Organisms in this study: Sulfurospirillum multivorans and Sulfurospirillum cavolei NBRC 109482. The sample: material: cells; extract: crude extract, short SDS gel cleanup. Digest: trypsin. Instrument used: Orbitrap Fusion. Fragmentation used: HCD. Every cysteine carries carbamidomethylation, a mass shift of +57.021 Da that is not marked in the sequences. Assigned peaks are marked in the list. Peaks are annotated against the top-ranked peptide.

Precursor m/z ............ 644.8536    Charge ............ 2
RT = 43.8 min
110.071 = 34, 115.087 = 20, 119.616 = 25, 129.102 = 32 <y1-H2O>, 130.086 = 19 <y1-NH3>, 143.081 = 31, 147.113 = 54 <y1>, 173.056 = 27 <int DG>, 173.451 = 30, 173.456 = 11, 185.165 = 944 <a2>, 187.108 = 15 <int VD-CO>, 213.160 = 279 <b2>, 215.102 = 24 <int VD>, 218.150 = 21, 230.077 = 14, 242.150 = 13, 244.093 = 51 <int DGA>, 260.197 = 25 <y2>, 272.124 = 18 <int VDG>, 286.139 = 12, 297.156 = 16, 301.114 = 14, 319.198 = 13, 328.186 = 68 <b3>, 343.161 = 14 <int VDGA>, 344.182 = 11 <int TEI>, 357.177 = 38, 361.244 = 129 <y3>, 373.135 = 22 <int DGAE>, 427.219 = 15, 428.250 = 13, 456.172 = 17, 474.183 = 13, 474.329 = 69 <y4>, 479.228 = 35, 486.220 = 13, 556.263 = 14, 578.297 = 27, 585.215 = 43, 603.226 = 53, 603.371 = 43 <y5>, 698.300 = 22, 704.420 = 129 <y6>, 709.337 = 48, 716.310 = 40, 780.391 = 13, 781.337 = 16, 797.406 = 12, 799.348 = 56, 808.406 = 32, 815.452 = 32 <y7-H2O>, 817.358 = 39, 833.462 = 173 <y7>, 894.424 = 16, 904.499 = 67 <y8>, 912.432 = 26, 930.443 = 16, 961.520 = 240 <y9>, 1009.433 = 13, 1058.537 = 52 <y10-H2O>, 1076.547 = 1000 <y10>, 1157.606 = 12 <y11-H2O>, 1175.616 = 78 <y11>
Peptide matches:
#1 LVDGAETEITLK	99%
Modifications: none; Calculated monoisotopic mass: 1287.6922 Da; Explained intensity: 80%; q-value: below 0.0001; Protein's organism: Sulfurospirillum multivorans; Observed mass: 1287.693 Da; Residues whose order the peaks leave open: none